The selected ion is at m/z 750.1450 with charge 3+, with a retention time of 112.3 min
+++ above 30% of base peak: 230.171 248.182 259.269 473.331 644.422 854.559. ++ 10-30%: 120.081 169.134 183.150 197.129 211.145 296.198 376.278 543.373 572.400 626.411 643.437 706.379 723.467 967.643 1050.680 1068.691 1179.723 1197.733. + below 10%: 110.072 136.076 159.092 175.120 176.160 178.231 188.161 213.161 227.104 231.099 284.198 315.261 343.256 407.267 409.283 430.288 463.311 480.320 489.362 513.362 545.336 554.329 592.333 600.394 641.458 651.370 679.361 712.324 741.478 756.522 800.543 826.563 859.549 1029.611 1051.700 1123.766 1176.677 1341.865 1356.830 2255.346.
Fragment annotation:
mz,ion
376.278,y1+ +K(+229.16)
473.331,y2+ +P
572.400,y3+ +V
643.437,y4+ +A
756.522,y5+ +L
343.256,b1+ +(+229.16)-L
430.288,b2+ +S
543.373,b3+ +I
644.422,b4+ +T
741.478,b5+ +P
854.559,b6+ +L
967.643,b7+ +L
1068.691,b8+ +T
1197.733,b9+ +E
626.411,b4-H2O+
723.467,b5-H2O+
1050.680,b8-H2O+
1179.723,b9-H2O+
315.261,a1+
826.563,a6+
169.134,internal PV-CO
183.150,internal PL-CO
197.129,internal PV
211.145,internal PL
213.161,internal VL
227.104,internal EP
231.099,internal TE
284.198,internal VLA
296.198,internal PVV
409.283,internal PVVL
480.320,internal PVVLA
651.370,internal PLLTEP
230.171,tag ion
Candidates, best first:
- (+229.16)-LSITPLLTEPVVLAVPK(+229.16) - 99%
Calculated mass: 2247.4223 Da | Precursor error: -4.1 ppm | Cleavages seen: 14 of 16 | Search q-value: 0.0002 | Protein match: Uncharacterized HTH-type transcriptional regulator YcgK (ycgK, P94387) | Protein positions: 155-171 | Species: Bacillus subtilis | Residues the ladder does not order: P10-V12

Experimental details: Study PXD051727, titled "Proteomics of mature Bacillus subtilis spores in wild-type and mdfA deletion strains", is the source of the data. Sample origin: Bacillus subtilis PY79. Recorded for this sample: strain: PY79; material: mature spores; extract: high pH reversed-phase peptide fraction; fraction: 8. The protein sample was treated with trypsin for digestion. The mass spectrometer was Orbitrap Fusion.